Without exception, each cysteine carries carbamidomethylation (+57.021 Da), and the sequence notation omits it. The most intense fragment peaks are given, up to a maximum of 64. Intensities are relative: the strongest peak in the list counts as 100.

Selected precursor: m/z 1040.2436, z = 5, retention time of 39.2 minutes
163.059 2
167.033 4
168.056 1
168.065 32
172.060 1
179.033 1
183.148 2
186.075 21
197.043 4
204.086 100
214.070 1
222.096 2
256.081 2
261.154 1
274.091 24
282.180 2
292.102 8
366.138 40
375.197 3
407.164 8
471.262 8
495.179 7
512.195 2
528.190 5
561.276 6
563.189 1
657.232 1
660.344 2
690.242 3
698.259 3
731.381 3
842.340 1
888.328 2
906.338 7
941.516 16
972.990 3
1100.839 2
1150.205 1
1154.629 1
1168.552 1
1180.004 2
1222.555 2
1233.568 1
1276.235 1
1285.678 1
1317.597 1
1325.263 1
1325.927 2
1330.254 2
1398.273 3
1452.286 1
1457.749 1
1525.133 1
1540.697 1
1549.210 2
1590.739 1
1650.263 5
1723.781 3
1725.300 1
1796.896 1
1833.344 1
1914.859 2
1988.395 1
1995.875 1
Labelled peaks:
* 261.154 = y3
* 375.197 = y4
* 561.276 = y5
* 660.344 = y6
* 731.381 = y7
* 941.516 = y9
* 471.262 = y9^2+
* 1154.629 = y11
* 1285.678 = y12
* 1457.749 = y14
* 563.189 = b4
* 906.338 = b7
* 842.340 = b7-CH4SO
* 888.328 = b7-H2O
* 168.065 = HexNAc-2H2O oxonium
* 186.075 = HexNAc-H2O oxonium
* 204.086 = HexNAc oxonium
* 274.091 = NeuAc-H2O oxonium
* 292.102 = NeuAc oxonium
* 366.138 = HexHexNAc oxonium
* 512.195 = HexHexNAcFuc oxonium
* 528.190 = Hex2HexNAc oxonium
* 657.232 = HexHexNAcNeuAc oxonium
* 1276.235 = Y4^3+
* 1330.254 = Y5^3+
* 1650.263 = Y1^2+
* 282.180 = int PIA
Candidate sequences:
1) M(+15.99)HYDQSQPPYYN(+2100.76)VTAMNVPIAVWNGGK: high, 90%
Calculated mass: 5196.1884 Da; Precursor mass error: -1.3 ppm; Explained intensity: 79%; Neutral mass: 5196.182 Da; Order taken from the database: M1-D4, Q5-Q7, P8-V13, T14-A15, N17-V18, P19-I20, G25-K27

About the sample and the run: The peptides result from digestion with trypsin. The spectra were recorded with HCD fragmentation.